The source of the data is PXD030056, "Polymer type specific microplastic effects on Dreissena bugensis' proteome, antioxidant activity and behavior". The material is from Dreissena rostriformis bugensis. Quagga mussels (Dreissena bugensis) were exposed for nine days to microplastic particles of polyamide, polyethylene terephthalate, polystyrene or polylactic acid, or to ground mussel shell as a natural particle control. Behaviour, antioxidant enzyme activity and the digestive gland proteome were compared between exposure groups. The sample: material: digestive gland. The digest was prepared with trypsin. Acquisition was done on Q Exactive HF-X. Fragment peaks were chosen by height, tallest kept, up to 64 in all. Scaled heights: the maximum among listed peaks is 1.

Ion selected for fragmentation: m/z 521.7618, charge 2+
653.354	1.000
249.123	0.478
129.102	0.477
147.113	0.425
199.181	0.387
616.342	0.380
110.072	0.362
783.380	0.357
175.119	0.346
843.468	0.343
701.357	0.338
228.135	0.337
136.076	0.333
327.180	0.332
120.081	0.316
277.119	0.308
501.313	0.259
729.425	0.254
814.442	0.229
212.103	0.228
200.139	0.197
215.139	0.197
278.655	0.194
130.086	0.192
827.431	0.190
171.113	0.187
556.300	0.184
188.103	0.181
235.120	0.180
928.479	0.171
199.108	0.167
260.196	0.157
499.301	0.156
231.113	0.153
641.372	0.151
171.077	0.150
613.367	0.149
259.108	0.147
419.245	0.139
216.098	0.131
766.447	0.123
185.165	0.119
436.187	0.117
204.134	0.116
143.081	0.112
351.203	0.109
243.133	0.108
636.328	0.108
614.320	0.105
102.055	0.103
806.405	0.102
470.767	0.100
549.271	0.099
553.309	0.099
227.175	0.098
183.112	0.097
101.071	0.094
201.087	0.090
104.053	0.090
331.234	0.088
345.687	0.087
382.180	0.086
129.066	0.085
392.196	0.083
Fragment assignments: {"y(1)": 147.113, "y(2)": 260.196, "y(3)": 331.234, "y(5)": 641.372, "y(7)": 827.431, "y(8)": 928.479, "b(2)": 216.098, "y(1)-H2O": 129.102, "y(1)-NH3": 130.086, "a(2)": 188.103, "imm E": 102.055, "imm F": 120.081, "imm Y": 136.076}
Proposed peptides:
1) NTGEYFALK (almost certain, 99%)
PTMs: none
Elemental formula: C48H71N11O15
Calculated monoisotopic mass: 1041.5131 Da
Cleavages seen: 6 of 8
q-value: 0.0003
Order not fixed by the main ion series: G3-E4, Y5-F6